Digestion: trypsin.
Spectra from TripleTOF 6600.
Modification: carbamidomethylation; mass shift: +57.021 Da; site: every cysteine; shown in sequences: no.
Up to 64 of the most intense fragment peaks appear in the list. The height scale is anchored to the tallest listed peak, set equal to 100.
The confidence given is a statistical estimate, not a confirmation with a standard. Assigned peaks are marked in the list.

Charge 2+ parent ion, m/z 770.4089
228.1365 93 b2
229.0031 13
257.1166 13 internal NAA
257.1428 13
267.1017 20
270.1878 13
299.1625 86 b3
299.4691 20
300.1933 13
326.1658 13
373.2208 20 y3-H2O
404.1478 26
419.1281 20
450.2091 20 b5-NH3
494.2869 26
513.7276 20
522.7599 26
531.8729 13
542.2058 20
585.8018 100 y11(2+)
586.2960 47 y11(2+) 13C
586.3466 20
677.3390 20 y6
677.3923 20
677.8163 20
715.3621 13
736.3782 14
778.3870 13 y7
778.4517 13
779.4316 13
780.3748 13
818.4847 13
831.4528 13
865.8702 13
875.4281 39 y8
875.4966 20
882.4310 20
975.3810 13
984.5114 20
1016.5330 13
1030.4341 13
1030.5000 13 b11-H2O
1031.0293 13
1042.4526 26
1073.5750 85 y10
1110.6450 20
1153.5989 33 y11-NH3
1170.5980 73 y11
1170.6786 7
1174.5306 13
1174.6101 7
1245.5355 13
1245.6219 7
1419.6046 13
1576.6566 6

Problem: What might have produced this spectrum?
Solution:
* LNAAPPTPTGQTPFK [confident]

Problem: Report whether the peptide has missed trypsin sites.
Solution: None.